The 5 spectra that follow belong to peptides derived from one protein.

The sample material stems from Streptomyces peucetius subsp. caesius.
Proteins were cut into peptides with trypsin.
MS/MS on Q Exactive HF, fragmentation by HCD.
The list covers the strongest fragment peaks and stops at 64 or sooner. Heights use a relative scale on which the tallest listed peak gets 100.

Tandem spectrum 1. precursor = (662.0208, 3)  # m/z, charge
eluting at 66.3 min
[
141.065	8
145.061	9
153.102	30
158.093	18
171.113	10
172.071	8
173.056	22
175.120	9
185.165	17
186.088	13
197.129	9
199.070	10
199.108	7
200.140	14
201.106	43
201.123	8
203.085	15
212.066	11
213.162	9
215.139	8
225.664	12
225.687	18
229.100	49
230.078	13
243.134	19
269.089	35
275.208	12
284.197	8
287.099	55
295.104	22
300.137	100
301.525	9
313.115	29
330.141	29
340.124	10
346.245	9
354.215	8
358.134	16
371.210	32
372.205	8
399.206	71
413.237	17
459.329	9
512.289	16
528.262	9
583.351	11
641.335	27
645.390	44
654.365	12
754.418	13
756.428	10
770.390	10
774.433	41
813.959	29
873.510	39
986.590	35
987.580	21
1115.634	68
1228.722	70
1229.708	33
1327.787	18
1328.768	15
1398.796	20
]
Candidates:
* GDNAPMAVIELVEGEIAKK (0.99)
Interpreted peaks:
- a2, 145.061
- b2, 173.056
- b3-H2O, 269.089
- y2, 275.208
- int AVI, 284.197
- b3, 287.099
- int APM, 300.137
- a4, 330.141
- b4-H2O, 340.124
- y3, 346.245
- b4, 358.134
- int PMAV, 399.206
- int AVIE, 413.237
- y4, 459.329
- int PMAVI, 512.289
- int PMAVIE, 641.335
- y6, 645.390
- y7-H2O, 756.428
- y7, 774.433
- y15^2, 813.959
- y8, 873.510
- y9, 986.590
- y10, 1115.634
- y11, 1228.722
- y12, 1327.787

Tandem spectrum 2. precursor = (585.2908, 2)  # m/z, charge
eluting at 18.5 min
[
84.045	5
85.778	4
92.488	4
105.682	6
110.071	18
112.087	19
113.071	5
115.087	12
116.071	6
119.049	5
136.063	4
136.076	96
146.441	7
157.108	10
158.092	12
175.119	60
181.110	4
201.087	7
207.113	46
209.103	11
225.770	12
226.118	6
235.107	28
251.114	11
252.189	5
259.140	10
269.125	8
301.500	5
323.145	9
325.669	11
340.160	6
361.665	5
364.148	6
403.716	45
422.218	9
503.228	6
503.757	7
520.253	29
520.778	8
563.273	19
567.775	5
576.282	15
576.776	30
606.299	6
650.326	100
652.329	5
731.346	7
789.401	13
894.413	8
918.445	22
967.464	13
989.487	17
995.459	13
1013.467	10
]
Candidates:
* YAERPGGYTR (0.99)
Interpreted peaks:
- Imm-E-H2O, 84.045
- Imm-R-NH3, 112.087
- Imm-Y, 136.076
- y1-H2O, 157.108
- y1-NH3, 158.092
- y1, 175.119
- int AE, 201.087
- a2, 207.113
- b2, 235.107
- y2-NH3, 259.140
- y6^2, 325.669
- b3, 364.148
- y7^2, 403.716
- b4-NH3, 503.228
- y9^2, 503.757
- b4, 520.253
- precursor-H2O^2, 576.282
- precursor-NH3^2, 576.776
- y6, 650.326
- b7, 731.346
- y7-NH3, 789.401
- b8, 894.413
- y8-NH3, 918.445
- a9, 967.464
- y9-NH3, 989.487
- b9, 995.459

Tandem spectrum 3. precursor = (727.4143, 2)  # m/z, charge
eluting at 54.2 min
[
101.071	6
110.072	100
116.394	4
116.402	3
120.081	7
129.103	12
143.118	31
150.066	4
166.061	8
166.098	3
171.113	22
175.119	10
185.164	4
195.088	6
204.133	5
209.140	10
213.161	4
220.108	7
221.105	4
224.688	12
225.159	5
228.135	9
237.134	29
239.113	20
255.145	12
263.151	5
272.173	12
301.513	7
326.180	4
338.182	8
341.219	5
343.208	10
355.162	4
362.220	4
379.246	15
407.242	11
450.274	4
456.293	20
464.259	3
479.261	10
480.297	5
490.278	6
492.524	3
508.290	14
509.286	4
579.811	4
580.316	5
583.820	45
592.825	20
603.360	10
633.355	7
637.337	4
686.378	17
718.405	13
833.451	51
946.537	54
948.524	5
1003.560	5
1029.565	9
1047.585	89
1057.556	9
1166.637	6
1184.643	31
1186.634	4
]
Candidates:
* GIVHTLFTEIAPR (0.99)
Interpreted peaks:
- Imm-H, 110.072
- Imm-F, 120.081
- a2, 143.118
- b2, 171.113
- y1, 175.119
- int IV-CO, 185.164
- int VH-CO, 209.140
- int IV, 213.161
- int HT-H2O, 221.105
- int VH, 237.134
- int HT, 239.113
- y2-NH3, 255.145
- y2, 272.173
- y3-NH3, 326.180
- int VHT, 338.182
- y3, 343.208
- a4, 379.246
- b4, 407.242
- y4, 456.293
- a5, 480.297
- b5-H2O, 490.278
- b5, 508.290
- y10-H2O^2, 583.820
- y10^2, 592.825
- b6-H2O, 603.360
- y11-H2O^2, 633.355
- y6, 686.378
- precursor-H2O^2, 718.405
- y7, 833.451
- y8, 946.537
- y9-H2O, 1029.565
- y9, 1047.585
- y10-H2O, 1166.637
- y10, 1184.643

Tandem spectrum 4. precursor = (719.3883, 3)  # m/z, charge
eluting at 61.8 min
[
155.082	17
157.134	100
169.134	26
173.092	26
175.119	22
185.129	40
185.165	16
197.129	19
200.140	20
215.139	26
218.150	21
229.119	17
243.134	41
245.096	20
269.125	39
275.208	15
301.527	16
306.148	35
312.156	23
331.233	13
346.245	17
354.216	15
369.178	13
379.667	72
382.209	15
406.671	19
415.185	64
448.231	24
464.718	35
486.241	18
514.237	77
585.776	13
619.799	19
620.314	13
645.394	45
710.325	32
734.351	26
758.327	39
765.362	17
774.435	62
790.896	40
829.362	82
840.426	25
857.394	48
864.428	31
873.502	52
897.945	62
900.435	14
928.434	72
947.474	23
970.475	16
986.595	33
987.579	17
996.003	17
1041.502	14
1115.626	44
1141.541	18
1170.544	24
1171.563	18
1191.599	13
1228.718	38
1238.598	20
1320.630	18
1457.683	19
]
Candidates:
* RGDNAPM[Oxidation]AVIELVEGEIAKK (0.99)
Interpreted peaks:
- int IA-CO, 157.134
- int IA, 185.129
- int AK, 200.140
- int IE-CO, 215.139
- int VE, 229.119
- int IE, 243.134
- int PM[Oxidation], 245.096
- y2, 275.208
- b6^2, 306.148
- y3, 346.245
- b7^2, 379.667
- b8-NH3^2, 406.671
- b8^2, 415.185
- b9^2, 464.718
- a5, 486.241
- b5, 514.237
- b11^2, 585.776
- y6, 645.394
- b7, 758.327
- b8-CH4SO, 765.362
- y7, 774.435
- b8, 829.362
- b9-CH4SO, 864.428
- y8, 873.502
- a9, 900.435
- b9, 928.434
- y9, 986.595
- y10, 1115.626
- b11, 1170.544
- y11, 1228.718

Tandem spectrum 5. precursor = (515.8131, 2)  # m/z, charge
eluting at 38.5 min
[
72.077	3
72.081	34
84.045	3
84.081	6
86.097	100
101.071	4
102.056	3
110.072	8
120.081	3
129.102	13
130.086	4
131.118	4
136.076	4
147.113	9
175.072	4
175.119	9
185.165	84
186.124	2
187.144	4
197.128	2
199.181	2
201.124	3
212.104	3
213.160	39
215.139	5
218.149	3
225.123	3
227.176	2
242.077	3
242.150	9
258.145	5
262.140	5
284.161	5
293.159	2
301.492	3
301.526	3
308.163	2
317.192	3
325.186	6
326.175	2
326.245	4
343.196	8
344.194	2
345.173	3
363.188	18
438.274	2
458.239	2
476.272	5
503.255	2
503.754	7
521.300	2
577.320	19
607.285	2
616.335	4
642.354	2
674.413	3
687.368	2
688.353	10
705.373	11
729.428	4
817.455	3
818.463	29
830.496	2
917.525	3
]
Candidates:
* LVLQTITDK (0.99)
Interpreted peaks:
- Imm-V, 72.081
- Imm-Q-NH3, 84.045
- Imm-K-NH3, 84.081
- Imm-L/I, 86.097
- Imm-Q, 101.071
- y1-H2O, 129.102
- y1-NH3, 130.086
- y1, 147.113
- a2, 185.165
- int TI-CO, 187.144
- int TI-H2O, 197.128
- b2, 213.160
- int TI, 215.139
- int LQ, 242.150
- y2, 262.140
- int LQT-H2O, 325.186
- b3, 326.245
- int LQT, 343.196
- y3-H2O, 345.173
- y3, 363.188
- y4, 476.272
- y5, 577.320
- y6-H2O, 687.368
- y6-NH3, 688.353
- y6, 705.373
- y7, 818.463
- y8, 917.525

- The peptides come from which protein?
  Large ribosomal subunit protein bL17 (rplQ, A0ABY6IA28).

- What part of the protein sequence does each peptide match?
  LVLQTITDK (65-73), GIVHTLFTEIAPR (74-86), YAERPGGYTR (87-96), RGDNAPMAVIELVEGEIAKK (104-123), GDNAPMAVIELVEGEIAKK (105-123).

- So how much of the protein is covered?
  They cover 52 of 174 residues (30%).